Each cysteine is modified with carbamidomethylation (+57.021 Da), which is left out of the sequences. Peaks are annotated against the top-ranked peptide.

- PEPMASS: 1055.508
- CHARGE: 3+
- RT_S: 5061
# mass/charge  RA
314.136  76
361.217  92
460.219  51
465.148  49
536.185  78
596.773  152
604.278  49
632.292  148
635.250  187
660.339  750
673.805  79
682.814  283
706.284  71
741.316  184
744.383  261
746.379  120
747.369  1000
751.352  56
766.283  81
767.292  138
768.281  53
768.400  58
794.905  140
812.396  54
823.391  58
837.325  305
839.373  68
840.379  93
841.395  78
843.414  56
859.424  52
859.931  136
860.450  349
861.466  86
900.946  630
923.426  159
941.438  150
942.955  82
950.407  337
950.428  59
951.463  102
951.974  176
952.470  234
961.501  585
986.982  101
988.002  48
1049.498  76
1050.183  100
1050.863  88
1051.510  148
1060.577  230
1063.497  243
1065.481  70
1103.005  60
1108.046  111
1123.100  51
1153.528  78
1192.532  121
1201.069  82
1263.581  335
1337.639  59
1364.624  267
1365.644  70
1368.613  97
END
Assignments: 314.14 = internal TPD | 361.22 = y3 | 460.22 = internal CVVT | 465.15 = b4 | 536.19 = b5 | 635.25 = b6 | 660.34 = y6 | 744.38 = y14(2+) | 747.37 = y7 | 766.28 = b7 | 794.91 = y15(2+) | 837.33 = b8 | 843.41 = y16-18(2+) | 860.45 = y8 | 900.95 = y17(2+) | 942.96 = y18-17(2+) | 950.41 = b9 | 951.46 = y18(2+) | 961.50 = y9 | 986.98 = y19(2+) | 1049.50 = precursor-18(3+) | 1051.51 = y20(2+) | 1060.58 = y10 | 1063.50 = b10 | 1108.05 = y21(2+) | 1192.53 = b11 | 1263.58 = b12 | 1364.62 = b13
Ranking:
#1 M[Oxidation]GMEAVMALLEATPDTPACVVTLSGNQSVR | 70%
#2 MGM[Oxidation]EAVMALLEATPDTPACVVTLSGNQSVR | 30%
The fragments leave the site open.
Protein: ATP-dependent 6-phosphofructokinase, liver type (PFKL, P17858); Position in protein: 316-345; Species: Homo sapiens; Precursor neutral mass: 3163.502 Da

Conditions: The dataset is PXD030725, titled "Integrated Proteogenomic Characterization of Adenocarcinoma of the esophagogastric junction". This sample is of Homo sapiens origin. Experimental condition: material: esophagogastric junction tissue. Protease: trypsin. Measurements were performed with autoflex as the instrument.